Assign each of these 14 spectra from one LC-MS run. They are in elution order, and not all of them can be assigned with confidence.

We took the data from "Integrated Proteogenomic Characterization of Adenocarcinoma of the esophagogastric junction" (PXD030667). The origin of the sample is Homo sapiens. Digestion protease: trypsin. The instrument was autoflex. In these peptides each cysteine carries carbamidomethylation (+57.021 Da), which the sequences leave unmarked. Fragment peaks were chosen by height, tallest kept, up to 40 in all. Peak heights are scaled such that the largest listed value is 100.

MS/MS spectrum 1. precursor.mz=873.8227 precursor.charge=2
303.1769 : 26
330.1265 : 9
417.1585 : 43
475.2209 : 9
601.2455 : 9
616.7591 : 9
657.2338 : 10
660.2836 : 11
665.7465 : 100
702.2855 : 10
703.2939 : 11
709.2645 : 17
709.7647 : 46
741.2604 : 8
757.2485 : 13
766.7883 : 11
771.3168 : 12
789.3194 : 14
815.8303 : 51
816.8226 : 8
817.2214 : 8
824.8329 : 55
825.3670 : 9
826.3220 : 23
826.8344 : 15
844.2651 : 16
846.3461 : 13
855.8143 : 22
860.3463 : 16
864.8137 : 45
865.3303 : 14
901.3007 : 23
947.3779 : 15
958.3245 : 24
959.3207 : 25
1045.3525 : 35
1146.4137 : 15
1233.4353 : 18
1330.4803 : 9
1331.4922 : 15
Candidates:
  VDDSPSTSGGSS(+79.97)DGDQR | strong, 90%
  VDDSPSTSGGS(+79.97)SDGDQR | very weak, 5%
The site of the modification is ambiguous.
Species: Homo sapiens
Ions assigned (best match): 303.1769 is y2, 330.1265 is b3, 417.1585 is b4, 475.2209 is y4, 601.2455 is b6, 616.7591 is y13-98^2, 657.2338 is y13-17^2, 660.2836 is y14-98^2, 665.7465 is y13^2, 702.2855 is b7, 709.2645 is y14^2, 757.2485 is y6, 766.7883 is y15^2, 771.3168 is b8-18, 789.3194 is b8, 824.8329 is precursor-98^2, 846.3461 is b9, 860.3463 is y9-98, 864.8137 is precursor-18^2, 901.3007 is y8, 947.3779 is y10-98, 958.3245 is y9, 959.3207 is y9 isotope, 1045.3525 is y10, 1146.4137 is y11, 1233.4353 is y12, 1330.4803 is y13, 1331.4922 is y13 isotope

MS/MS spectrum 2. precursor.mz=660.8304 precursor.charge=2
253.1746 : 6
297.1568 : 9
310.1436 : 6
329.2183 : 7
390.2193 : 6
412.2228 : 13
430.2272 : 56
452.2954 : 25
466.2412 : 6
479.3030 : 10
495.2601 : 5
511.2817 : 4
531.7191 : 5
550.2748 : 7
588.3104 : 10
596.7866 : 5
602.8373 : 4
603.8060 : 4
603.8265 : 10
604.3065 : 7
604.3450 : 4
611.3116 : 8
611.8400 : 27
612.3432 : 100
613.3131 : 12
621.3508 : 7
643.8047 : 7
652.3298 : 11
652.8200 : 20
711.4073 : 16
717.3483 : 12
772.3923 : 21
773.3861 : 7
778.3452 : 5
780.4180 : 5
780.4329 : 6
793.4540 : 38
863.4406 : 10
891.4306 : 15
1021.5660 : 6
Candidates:
  NSLKS(+79.97)PAIPEGK | strong, 85%
  none of these | very weak, 15%
Species: Homo sapiens
Ions assigned: 297.1568 is b3-18, 329.2183 is int SLK, 430.2272 is y4, 603.8060 is y11^2, 611.8400 is precursor-98^2, 778.3452 is b7, 780.4180 is y8-98, 793.4540 is b8-98, 891.4306 is b8

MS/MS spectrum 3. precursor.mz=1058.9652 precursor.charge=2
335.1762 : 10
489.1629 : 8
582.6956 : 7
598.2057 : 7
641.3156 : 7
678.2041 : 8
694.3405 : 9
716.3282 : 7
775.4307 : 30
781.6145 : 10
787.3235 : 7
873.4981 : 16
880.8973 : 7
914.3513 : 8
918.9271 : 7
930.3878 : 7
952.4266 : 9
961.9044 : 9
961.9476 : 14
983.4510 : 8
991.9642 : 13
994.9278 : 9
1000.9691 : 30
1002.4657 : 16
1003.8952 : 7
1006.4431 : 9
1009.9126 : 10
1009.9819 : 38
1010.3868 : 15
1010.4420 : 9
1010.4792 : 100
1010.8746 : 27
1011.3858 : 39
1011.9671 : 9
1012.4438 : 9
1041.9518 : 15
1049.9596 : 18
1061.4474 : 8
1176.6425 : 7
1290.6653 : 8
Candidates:
  ESLSSEDNSQS(+79.97)VQEELKK | weak, 40%
  ESLSSEDNS(+79.97)QSVQEELKK | very weak, 10%
  none of these | weak, 50%
The site of the modification is ambiguous.
Ions assigned (best match): 873.4981 is y7, 1009.9819 is precursor-98^2, 1049.9596 is precursor-18^2

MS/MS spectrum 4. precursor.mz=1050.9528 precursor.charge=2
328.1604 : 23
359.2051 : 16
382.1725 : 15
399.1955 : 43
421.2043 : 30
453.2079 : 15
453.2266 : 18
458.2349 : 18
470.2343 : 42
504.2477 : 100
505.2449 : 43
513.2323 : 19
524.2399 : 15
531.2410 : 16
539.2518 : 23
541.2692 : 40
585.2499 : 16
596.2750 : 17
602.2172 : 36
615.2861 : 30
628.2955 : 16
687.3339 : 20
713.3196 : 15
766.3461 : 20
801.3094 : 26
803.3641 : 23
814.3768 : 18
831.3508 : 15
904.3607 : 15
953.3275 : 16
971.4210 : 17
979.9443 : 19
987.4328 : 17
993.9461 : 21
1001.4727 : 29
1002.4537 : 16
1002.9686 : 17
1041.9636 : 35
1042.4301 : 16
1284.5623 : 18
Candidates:
  AAQQAASSSGQGQQAQT(+79.97)PTGF | strong, 90%
Species: Homo sapiens
Ions assigned: 328.1604 is int AQQ, 382.1725 is b4-17, 399.1955 is b4, 421.2043 is y4, 453.2079 is b5-17, 470.2343 is b5, 504.2477 is y5-98, 524.2399 is b6-17, 541.2692 is b6, 602.2172 is y5, 628.2955 is b7, 801.3094 is y7, 987.4328 is b11, 1042.4301 is precursor-17^2

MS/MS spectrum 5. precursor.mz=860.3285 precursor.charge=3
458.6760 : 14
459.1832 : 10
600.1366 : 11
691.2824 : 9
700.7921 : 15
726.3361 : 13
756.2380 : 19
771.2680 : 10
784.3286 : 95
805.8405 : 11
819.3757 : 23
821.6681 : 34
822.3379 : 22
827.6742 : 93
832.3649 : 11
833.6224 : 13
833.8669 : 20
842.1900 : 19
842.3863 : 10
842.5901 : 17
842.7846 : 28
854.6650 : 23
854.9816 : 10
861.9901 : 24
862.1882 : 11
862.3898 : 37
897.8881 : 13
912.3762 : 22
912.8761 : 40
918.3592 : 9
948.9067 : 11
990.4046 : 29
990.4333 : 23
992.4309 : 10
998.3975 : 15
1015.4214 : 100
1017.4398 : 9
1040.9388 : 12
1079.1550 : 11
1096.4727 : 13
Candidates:
  S(+79.97)DTDTGVCSGTDEDPDDKNAPFR | weak, 50%
  SDT(+79.97)DTGVCSGTDEDPDDKNAPFR | very weak, 5%
  none of these | weak, 45%
The site of the modification is ambiguous.
Ions assigned (best match): 756.2380 is b7, 827.6742 is precursor-98^3, 832.3649 is y15^2, 854.6650 is precursor-17^3, 912.3762 is y16^2, 912.8761 is y16^2 isotope, 990.4333 is y18^2, 1040.9388 is y19^2

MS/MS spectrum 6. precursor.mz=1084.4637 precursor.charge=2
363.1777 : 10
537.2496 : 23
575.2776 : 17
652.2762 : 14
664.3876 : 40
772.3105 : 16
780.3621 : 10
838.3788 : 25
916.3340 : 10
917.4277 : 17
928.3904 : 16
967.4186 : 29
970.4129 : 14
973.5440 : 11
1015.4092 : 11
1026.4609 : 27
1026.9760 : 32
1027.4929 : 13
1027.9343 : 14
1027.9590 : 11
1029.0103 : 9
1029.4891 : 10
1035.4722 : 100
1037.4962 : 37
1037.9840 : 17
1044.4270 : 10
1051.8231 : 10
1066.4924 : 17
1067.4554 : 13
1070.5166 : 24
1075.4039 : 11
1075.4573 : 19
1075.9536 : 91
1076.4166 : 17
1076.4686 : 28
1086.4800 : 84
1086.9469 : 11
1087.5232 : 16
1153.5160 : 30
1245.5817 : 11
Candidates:
  ETKS(+79.97)FENVSVESVDSSSEK | moderate, 65%
  ET(+79.97)KSFENVSVESVDSSSEK | very weak, 25%
The site of the modification is ambiguous.
Species: Homo sapiens
Ions assigned (best match): 537.2496 is y5, 575.2776 is b5-98, 652.2762 is y6, 838.3788 is y8, 916.3340 is b7, 917.4277 is b8-98, 967.4186 is y9, 1015.4092 is b8, 1035.4722 is precursor-98^2, 1066.4924 is y10, 1075.4573 is precursor-18^2, 1075.9536 is precursor-17^2, 1153.5160 is y11

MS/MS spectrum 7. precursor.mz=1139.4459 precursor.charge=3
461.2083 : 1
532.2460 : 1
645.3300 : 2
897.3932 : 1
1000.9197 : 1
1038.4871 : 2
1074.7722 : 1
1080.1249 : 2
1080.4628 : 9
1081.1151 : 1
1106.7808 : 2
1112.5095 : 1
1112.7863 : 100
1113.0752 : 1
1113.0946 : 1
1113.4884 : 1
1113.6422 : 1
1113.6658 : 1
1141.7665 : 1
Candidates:
  LRGEDDYNMDENEAES(+79.97)ET(+79.97)DKQAALAGNDR | very weak, 25%
  LRGEDDY(+79.97)NMDENEAES(+79.97)ETDKQAALAGNDR | very weak, 25%
  LRGEDDY(+79.97)NMDENEAESET(+79.97)DKQAALAGNDR | very weak, 10%
  none of these | weak, 40%
The site of the modification is ambiguous.
Ions assigned (best match): 461.2083 is y4, 532.2460 is y5, 645.3300 is y6, 1106.7808 is precursor-98^3

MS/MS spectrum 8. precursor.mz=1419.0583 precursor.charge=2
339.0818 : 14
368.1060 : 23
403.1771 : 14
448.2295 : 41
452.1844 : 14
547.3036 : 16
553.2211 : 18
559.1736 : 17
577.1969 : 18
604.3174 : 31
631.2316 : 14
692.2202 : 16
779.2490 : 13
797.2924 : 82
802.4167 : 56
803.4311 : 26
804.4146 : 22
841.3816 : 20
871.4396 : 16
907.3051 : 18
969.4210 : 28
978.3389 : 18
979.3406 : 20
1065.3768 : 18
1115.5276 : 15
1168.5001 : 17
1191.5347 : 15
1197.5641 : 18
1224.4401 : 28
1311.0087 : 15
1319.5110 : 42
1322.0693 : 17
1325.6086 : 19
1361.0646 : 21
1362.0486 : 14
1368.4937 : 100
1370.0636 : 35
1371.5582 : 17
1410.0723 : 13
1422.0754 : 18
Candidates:
  MGSDGESDQASGTSSDEVQS(+79.97)PTGVCLR | strong, 90%
Species: Homo sapiens
Ions assigned: 448.2295 is y3, 547.3036 is y4, 559.1736 is b6-18, 577.1969 is b6, 604.3174 is y5, 779.2490 is b8, 802.4167 is y7, 871.4396 is y8-98, 907.3051 is b9, 969.4210 is y8, 978.3389 is b10, 979.3406 is b10 isotope, 1065.3768 is b11, 1325.6086 is y11, 1370.0636 is precursor-98^2, 1410.0723 is precursor-18^2

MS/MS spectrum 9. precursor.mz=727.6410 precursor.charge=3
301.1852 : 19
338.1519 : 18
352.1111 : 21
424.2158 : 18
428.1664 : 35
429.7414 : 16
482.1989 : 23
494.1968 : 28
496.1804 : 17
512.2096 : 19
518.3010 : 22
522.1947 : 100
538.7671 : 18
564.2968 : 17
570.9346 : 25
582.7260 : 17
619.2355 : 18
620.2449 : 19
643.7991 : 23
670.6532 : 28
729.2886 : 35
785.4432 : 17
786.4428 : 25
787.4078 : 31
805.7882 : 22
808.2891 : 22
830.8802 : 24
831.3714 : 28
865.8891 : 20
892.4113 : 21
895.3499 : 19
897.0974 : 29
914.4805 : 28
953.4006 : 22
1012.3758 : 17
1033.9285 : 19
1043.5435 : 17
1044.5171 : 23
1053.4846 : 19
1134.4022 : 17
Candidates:
  VSS(+79.97)PAPM(+15.99)EGGEEEEELLGPK | moderate, 65%
  VS(+79.97)SPAPM(+15.99)EGGEEEEELLGPK | very weak, 25%
The site of the modification is ambiguous.
Species: Homo sapiens
Ions assigned (best match): 301.1852 is y3, 424.2158 is b5-98, 494.1968 is a5, 522.1947 is b5, 643.7991 is y12^2, 785.4432 is y7, 865.8891 is y16^2, 914.4805 is y8, 1043.5435 is y9

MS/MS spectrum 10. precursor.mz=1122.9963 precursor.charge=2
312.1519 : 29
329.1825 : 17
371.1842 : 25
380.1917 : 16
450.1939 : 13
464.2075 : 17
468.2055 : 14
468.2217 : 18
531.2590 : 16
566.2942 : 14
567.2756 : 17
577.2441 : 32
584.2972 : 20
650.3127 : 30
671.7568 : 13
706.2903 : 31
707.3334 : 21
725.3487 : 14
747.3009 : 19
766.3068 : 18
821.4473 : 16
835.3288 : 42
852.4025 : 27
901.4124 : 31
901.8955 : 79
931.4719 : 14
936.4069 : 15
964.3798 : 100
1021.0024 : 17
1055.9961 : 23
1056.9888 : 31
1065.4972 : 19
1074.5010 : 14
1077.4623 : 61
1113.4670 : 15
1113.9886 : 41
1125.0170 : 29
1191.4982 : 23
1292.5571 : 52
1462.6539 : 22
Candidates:
  QLSSS(+79.97)VTGLTNIEEENCQR | very weak, 35%
  QLSS(+79.97)SVTGLTNIEEENCQR | very weak, 30%
  QLSSSVT(+79.97)GLTNIEEENCQR | very weak, 25%
  QLS(+79.97)SSVTGLTNIEEENCQR | very weak, 5%
The site of the modification is ambiguous.
Species: Homo sapiens
Ions assigned (best match): 312.1519 is b3-17, 329.1825 is b3, 577.2441 is y4, 584.2972 is b6-98, 706.2903 is y5, 766.3068 is b7-17, 835.3288 is y6, 936.4069 is b9-17, 964.3798 is y7, 1077.4623 is y8, 1113.9886 is precursor-18^2, 1191.4982 is y9, 1292.5571 is y10, 1462.6539 is y12

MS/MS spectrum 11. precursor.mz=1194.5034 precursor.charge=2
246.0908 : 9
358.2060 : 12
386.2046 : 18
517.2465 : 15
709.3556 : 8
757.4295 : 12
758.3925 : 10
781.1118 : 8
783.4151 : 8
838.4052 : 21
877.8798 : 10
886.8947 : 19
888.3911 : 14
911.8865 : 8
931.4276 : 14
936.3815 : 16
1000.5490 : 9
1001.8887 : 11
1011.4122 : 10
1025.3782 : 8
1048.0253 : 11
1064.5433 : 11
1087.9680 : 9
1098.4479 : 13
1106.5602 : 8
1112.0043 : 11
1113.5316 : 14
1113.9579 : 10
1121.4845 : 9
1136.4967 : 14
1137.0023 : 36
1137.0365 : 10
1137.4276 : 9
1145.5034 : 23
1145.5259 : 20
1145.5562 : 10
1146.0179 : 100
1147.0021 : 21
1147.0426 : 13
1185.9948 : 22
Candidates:
  ASNIMPSSSFHMSPTS(+79.97)NEDLR | weak, 40%
  ASNIMPSSSFHMSPT(+79.97)SNEDLR | very weak, 10%
  ASNIMPSSSFHMS(+79.97)PTSNEDLR | very weak, 5%
  none of these | weak, 45%
The site of the modification is ambiguous.
Ions assigned (best match): 358.2060 is a4, 386.2046 is b4, 517.2465 is b5, 936.3815 is y16^2, 1001.8887 is y17^2, 1011.4122 is y8, 1098.4479 is y9, 1145.5259 is precursor-98^2, 1185.9948 is precursor-17^2

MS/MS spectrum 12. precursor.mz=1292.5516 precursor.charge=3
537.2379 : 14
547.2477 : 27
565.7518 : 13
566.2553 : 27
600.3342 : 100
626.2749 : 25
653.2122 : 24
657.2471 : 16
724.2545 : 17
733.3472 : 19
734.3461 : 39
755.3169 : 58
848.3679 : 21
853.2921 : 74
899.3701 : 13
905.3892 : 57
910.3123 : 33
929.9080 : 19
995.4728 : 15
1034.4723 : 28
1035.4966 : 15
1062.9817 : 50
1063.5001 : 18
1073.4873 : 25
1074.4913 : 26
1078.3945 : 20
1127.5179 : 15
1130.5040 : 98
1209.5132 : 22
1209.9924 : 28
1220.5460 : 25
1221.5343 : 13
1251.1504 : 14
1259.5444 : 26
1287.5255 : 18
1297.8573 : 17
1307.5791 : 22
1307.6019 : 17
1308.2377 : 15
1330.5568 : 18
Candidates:
  VGDS(+79.97)VDAEGPAGDSVDAEGPLGDNIQAEGPAGDSVDAEGR | strong, 90%
Species: Homo sapiens
Ions assigned: 537.2379 is y11^2, 547.2477 is y5, 565.7518 is y12^2, 626.2749 is b7-98, 653.2122 is b6, 724.2545 is b7, 733.3472 is y7, 755.3169 is b8-98, 848.3679 is y8, 853.2921 is b8, 905.3892 is y9, 910.3123 is b9, 1034.4723 is y21^2, 1062.9817 is y22^2, 1073.4873 is y11, 1074.4913 is y11 isotope, 1078.3945 is b11, 1127.5179 is y23^2, 1130.5040 is y12, 1220.5460 is y25^2, 1259.5444 is y13, 1330.5568 is y14

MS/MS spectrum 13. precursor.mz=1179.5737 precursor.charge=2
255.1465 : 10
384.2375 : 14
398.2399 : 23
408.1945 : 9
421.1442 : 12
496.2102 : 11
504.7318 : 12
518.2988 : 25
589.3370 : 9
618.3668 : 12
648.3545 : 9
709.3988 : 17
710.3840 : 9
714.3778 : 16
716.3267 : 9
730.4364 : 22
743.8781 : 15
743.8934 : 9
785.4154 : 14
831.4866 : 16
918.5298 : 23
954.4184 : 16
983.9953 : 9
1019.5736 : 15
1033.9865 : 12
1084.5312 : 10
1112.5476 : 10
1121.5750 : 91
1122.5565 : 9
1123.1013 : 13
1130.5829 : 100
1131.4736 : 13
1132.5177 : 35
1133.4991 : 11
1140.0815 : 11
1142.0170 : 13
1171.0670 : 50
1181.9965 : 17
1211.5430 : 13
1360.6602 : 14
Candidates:
  KS(+79.97)SLLSEEQQETSTLVETIR | weak, 50%
  KSS(+79.97)LLSEEQQETSTLVETIR | very weak, 25%
  KSSLLS(+79.97)EEQQETSTLVETIR | very weak, 10%
The site of the modification is ambiguous.
Species: Homo sapiens
Ions assigned (best match): 398.2399 is b4-98, 496.2102 is b4, 518.2988 is y4, 730.4364 is y6, 831.4866 is y7, 918.5298 is y8, 954.4184 is b8, 1019.5736 is y9, 1112.5476 is b10-98, 1130.5829 is precursor-98^2, 1171.0670 is precursor-17^2

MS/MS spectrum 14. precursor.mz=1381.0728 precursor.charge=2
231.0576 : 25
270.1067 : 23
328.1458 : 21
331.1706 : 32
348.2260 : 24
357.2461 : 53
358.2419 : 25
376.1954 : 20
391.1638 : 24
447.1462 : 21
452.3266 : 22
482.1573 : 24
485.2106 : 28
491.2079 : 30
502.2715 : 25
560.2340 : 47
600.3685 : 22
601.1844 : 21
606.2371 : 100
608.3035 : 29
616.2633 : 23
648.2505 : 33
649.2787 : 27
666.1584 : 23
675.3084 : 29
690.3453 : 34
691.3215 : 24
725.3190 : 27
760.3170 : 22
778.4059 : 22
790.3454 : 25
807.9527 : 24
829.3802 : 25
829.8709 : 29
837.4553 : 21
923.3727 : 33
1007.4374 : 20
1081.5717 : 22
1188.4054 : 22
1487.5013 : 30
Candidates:
  DDFLDLAESPNASDTECS(+79.97)DEIPLK | weak, 45%
  DDFLDLAESPNASDT(+79.97)ECSDEIPLK | very weak, 5%
  none of these | weak, 50%
The site of the modification is ambiguous.
Ions assigned (best match): 231.0576 is b2, 357.2461 is y3, 452.3266 is y4-18, 491.2079 is b4, 606.2371 is b5, 829.3802 is y15-98^2